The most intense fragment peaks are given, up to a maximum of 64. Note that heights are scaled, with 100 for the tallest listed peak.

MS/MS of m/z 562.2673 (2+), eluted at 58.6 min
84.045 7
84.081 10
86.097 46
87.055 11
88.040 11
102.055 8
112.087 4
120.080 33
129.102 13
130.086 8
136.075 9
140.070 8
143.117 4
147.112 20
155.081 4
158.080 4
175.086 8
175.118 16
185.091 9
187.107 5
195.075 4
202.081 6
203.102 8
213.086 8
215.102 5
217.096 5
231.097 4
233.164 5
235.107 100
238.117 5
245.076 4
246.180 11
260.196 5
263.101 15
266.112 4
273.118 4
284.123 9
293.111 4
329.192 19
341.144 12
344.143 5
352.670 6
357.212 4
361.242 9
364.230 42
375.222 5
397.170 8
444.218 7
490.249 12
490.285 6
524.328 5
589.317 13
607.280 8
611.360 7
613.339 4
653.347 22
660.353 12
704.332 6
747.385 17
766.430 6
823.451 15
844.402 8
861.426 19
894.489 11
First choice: DFNSAVDEVK
P(correct): 99%
PTMs: none; Elemental formula: C48H74N12O19; Monoisotopic mass: 1122.5193 Da; Error: +0.6 ppm; Explained intensity: 48%; Backbone bonds with an ion: 8 of 9; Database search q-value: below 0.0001; From protein: PDZ and LIM domain 1 (elfin) (PDLIM1, A0A671XU00); Taxon: Sparus aurata; Neutral mass: 1122.520 Da
Marked peaks:
  84.045 E-H2O immonium
  84.081 K-NH3 immonium
  87.055 N immonium
  88.040 a1
  102.055 E immonium
  120.080 F immonium
  129.102 y1-H2O
  130.086 y1-NH3
  147.112 y1
  235.107 a2
  246.180 y2
  263.101 b2
  273.118 int. NSA
  344.143 int. VDE
  357.212 y3-H2O
  375.222 y3
  490.249 y4
  589.317 y5
  660.353 y6
  747.385 y7
  844.402 y8-NH3
  861.426 y8
Probable co-eluting peptide: ETAGLYETLK, 2+, precursor 562.79. Ions: b2 231.097, y2 260.196, y3 361.242, y4 490.285, y5 653.347, y6 766.430, y7 823.451, y8 894.489

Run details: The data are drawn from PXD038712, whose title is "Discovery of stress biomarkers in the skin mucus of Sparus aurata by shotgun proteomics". Organism(s): Sparus aurata. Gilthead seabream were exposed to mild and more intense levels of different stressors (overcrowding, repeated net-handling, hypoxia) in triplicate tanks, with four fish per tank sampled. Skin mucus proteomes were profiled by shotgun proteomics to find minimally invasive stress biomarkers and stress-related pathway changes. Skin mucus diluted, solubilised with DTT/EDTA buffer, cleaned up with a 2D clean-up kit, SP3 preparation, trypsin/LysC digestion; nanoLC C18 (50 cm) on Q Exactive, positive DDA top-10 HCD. Recorded for this sample: material: skin mucus; treatment: hypoxia. Digestion enzyme: trypsin. The instrument was Q Exactive.